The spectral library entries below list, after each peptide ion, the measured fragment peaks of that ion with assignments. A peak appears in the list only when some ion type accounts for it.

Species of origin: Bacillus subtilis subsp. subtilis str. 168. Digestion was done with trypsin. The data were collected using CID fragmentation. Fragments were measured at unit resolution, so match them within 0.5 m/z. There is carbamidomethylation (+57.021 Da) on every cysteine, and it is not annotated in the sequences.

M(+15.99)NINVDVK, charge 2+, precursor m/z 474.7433
147.14|5 [y1]; 228.11|5 [y2-H2O]; 246.14|57 [y2]; 262.03|18 [b2]; 343.06|19 [y3-H2O]; 361.13|27 [y3]; 375.14|38 [b3]; 460.31|13 [y4]; 466.11|100 [prec-H2O++]; 489.35|5 [b4];
571.21|6 [b5-NH3]; 574.32|69 [y5]; 588.36|20 [b5]; 687.45|41 [y6]; 703.24|67 [b6]; 785.30|6 [b7-NH3]; 801.51|9 [y7]; 802.49|10 [b7]
Match confidence: 99%

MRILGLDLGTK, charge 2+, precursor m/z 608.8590
305.18|5 [y3]; 418.29|60 [y4]; 419.34|7 [y4 iso1]; 514.29|6 [b4]; 533.42|6 [y5]; 571.58|3 [b5]; 599.91|23 [prec-H2O++]; 684.56|9 [b6]; 799.57|100 [b7]; 800.53|31 [b7 iso1];
816.54|4 [y8]; 912.68|12 [b8]; 913.65|4 [b8 iso1]; 929.59|6 [y9]; 969.67|13 [b9]; 970.67|5 [b9 iso1]; 1052.70|4 [b10-H2O]; 1070.74|13 [b10]; 1071.73|4 [b10 iso1]
Match confidence: 99%